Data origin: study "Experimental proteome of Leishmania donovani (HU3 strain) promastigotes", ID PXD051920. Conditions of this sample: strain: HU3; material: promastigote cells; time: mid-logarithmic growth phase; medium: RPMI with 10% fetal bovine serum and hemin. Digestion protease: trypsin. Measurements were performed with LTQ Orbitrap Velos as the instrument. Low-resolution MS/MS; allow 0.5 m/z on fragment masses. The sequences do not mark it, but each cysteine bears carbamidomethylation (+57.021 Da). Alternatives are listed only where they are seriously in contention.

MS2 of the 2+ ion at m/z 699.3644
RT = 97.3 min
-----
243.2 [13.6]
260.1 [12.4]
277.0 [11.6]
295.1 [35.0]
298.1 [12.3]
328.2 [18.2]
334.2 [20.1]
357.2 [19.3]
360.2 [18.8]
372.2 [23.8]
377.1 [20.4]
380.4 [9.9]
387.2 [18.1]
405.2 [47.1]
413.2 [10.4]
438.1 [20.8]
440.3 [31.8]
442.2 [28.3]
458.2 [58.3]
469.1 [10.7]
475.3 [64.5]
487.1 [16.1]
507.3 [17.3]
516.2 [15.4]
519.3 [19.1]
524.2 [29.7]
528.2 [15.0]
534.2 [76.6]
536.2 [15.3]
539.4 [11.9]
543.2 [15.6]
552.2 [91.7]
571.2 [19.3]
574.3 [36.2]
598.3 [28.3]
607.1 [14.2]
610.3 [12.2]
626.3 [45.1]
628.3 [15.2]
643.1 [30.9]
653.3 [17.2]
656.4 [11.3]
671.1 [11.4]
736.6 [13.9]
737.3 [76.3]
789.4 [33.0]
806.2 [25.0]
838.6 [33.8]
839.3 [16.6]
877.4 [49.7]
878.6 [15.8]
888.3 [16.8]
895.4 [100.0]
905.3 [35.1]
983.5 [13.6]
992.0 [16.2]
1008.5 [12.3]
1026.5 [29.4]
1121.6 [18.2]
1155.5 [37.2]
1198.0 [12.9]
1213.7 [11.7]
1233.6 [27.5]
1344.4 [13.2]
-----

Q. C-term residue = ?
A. Lysine, i.e. K.

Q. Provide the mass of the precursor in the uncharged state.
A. That works out to 1396.714 Da: (m/z − 1.00728) × 2.

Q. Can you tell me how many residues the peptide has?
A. The peptide is 13 residues long.

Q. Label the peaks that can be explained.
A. 895.4 (y8); 737.3 (y6); 475.3 (y4); 458.2 (y4-NH3); 1155.5 (y10); 574.3 (y5); 905.3 (b9-H2O); 838.6 (y7); 1233.6 (b12-H2O); 806.2 (b8-H2O); 357.2 (y3-NH3); 543.2 (b6-NH3); 607.1 (y11++); 243.2 (y2-NH3 or b3); 260.1 (y2)

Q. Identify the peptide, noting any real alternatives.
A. QGGPYGTYVTNLK (almost certain)

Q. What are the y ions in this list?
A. y2, y4, y5, y6, y7, y8, y10 and y11.

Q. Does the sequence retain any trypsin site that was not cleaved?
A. There are none.

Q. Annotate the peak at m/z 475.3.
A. At m/z 475.3 the ion is y4, which denotes the last 4 residues (TNLK), charge 1+.

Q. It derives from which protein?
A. Kinesin-like protein (CGC20_9195, A0A3S5H751), residues 658 to 670 (other genes whose proteins hold it: 1).